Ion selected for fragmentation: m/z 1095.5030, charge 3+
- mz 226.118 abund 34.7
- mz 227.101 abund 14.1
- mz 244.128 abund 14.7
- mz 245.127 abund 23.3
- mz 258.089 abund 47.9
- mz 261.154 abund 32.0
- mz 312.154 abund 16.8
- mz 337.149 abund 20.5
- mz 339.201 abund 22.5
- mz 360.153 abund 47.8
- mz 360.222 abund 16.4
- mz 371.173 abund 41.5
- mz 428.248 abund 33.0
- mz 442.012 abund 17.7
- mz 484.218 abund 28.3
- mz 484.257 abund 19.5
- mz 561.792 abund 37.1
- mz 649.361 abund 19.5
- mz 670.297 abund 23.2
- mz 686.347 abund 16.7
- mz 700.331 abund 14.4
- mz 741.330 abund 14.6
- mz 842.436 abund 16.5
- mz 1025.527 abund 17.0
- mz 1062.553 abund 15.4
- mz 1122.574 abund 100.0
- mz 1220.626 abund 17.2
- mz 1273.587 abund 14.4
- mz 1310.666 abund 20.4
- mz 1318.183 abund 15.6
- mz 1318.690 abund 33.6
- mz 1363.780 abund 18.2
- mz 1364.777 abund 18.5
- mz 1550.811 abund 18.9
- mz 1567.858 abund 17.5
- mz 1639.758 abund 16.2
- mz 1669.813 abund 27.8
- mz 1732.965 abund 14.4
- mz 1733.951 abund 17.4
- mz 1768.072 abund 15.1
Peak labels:
* 686.347 = y6
* 1025.527 = y9
* 1122.574 = y10
* 561.792 = y10^2
* 1310.666 = y12
* 1669.813 = y15
* 227.101 = b2
* 337.149 = b3-H2O
* 484.218 = b4-H2O
* 670.297 = b5-H2O
* 741.330 = b6-H2O
* 360.153 = int(PFD)
Sequence: EPQFWASMMESSGFPFDSTPPEIFSFTGK (low, 60%)
Measured neutral mass: 3283.487 Da

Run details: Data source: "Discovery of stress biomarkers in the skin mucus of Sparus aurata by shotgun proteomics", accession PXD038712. Sampled organism(s): Sparus aurata. Sample details: material: skin mucus; treatment: hypoxia. The protease here was trypsin. Data acquired on Q Exactive.